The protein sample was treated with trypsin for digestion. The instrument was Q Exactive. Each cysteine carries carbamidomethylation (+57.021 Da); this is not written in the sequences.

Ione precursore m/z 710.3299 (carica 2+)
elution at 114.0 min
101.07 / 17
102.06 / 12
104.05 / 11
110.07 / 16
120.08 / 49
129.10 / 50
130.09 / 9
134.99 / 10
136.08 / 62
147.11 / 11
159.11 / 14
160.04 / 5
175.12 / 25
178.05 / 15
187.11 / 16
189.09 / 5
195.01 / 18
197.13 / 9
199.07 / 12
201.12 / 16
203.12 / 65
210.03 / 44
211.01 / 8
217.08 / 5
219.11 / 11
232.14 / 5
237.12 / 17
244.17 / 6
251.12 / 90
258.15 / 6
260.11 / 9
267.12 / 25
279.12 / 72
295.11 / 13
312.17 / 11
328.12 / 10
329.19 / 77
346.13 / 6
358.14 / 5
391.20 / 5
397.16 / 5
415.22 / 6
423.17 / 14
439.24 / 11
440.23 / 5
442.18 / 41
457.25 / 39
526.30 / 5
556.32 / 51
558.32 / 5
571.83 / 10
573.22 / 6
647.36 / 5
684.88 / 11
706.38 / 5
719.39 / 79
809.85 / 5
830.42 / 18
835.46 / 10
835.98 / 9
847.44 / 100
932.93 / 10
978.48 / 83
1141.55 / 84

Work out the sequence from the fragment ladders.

Converting the precursor at m/z 710.3299 (2+) to neutral mass gives 1418.645 Da.

y series from the C-terminal end, starting value H2O + H+ (19.018):
y1 175.12: +156.10 = R
y2 232.14: +57.02 = G
y3 329.19: +97.05 = P
y4 457.25: +128.06 = Q
y5 556.32: +99.07 = V
y6 719.39: +163.07 = Y
y7 847.44: +128.05 = Q
y8 978.48: +131.04 = M
y9 1141.55: +163.07 = Y
Subtract the last y ion from the whole peptide (MH+): 278.10 = perhaps D + Y, or F + M (order unknown)

The b-ion series, read from the N-terminus, with a start of 1.007 (one proton):
b2 279.12: +278.11 = perhaps F + M (order unknown)
b3 442.18: +163.06 = Y
b4 573.22: +131.04 = M

These singly charged ions give only part of the sequence: {278.11}YMQYVQPGR.

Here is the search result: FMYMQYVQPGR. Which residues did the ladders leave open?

FM accounts for the 278.11 gap (calc. 278.109).
Peptide mass: 1418.648 Da (calculated).

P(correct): 99%
Interpreted peaks:
imm Q	101.07
imm M	104.05
imm F	120.08
imm Y	136.08
y1	175.12
y2	232.14
a2	251.12
internal MQ	260.11
internal MY-CO	267.12
b2	279.12
internal MY	295.11
y3-NH3	312.17
y3	329.19
internal QYV	391.20
internal YMQ	423.17
y4-H2O	439.24
y4-NH3	440.23
b3	442.18
y4	457.25
y5	556.32
b4	573.22
y6	719.39
y7	847.44
y8	978.48
y9	1141.55